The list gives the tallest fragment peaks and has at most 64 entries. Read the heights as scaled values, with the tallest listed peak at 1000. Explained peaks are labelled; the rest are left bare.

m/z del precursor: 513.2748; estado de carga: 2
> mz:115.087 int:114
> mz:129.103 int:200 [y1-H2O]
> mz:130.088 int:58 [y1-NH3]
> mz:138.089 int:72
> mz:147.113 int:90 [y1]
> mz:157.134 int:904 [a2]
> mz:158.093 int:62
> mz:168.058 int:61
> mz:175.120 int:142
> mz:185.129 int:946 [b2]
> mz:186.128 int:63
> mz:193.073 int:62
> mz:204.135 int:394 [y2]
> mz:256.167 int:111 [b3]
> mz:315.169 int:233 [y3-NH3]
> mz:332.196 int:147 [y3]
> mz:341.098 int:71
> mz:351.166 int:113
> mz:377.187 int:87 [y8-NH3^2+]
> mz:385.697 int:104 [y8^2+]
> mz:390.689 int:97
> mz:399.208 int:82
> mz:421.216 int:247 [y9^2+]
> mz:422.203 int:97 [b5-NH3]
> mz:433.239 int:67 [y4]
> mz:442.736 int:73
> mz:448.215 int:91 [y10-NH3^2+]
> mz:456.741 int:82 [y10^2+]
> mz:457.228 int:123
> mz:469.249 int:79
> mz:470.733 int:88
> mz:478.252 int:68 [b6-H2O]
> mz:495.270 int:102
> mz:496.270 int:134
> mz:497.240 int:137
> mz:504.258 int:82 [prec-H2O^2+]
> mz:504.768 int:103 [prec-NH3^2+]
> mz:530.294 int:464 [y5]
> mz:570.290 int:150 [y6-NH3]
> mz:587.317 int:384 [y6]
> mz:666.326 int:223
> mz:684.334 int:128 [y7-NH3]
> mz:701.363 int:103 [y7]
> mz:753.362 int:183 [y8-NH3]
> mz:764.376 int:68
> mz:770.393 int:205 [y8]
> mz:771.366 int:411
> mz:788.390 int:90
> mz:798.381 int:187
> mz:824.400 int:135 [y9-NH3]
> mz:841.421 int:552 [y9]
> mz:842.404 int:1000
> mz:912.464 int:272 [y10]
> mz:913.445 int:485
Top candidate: LAAS[-18.0106]NGPTQGK (confidence 90%)
Mods: dehydration on S4 | Monoisotopic mass: 1024.5302 Da | Share of listed intensity explained: 62% | Bond coverage: 10 of 10 | Measured neutral mass: 1024.535 Da | Order not shown by the fragments: none

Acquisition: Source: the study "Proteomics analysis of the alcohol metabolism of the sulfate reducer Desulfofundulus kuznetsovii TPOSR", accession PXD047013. The sample under study is from Desulfofundulus sp. TPOSR. The digesting enzyme was trypsin. Instrument and fragmentation method: Orbitrap Exploris 480, HCD.